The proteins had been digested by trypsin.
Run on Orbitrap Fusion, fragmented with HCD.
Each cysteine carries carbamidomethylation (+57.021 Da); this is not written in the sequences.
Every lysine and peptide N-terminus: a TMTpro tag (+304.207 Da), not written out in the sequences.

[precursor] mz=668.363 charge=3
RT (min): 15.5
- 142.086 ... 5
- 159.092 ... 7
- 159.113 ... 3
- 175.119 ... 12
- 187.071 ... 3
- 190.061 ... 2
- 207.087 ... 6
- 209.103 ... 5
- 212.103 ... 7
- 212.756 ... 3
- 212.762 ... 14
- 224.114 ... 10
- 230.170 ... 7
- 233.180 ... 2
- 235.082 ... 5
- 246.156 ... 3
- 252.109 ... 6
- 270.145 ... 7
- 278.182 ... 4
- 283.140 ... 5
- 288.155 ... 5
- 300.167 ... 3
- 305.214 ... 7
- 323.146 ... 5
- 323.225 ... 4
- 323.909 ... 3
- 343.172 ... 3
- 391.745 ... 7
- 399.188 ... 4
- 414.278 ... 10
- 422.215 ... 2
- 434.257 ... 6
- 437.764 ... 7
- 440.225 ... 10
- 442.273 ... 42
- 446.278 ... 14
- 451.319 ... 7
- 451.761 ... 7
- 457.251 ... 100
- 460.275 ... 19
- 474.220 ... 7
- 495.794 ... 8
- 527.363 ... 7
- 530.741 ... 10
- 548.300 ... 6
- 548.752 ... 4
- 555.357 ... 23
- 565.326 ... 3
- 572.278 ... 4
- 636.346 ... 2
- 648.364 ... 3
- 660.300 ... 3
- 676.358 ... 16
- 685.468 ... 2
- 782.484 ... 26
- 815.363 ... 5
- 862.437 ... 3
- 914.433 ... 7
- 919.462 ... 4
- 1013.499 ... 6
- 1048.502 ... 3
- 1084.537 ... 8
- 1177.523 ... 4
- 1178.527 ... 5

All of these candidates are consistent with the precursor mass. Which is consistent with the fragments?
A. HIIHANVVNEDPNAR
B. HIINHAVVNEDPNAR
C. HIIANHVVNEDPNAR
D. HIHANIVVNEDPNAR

Best fit: B

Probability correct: 0.99
Explained peaks: y1 = 175.119, HA internal = 209.103, PN internal = 212.103, NH-CO internal = 224.114, y2 = 246.156, NH internal = 252.109, b2^2+ = 278.182, PNA internal = 283.140, cleaved tag = 305.214, NHA internal = 323.146, y3-NH3 = 343.172, b4^2+ = 391.745, a1 = 414.278, NHAV internal = 422.215, y4-NH3 = 440.225, b1 = 442.273, b5-NH3^2+ = 451.761, y4 = 457.251, b5^2+ = 460.275, b6^2+ = 495.794, a2 = 527.363, b2 = 555.357, y5 = 572.278, b4 = 782.484, y7 = 815.363, y8 = 914.433, y9 = 1013.499, y10 = 1084.537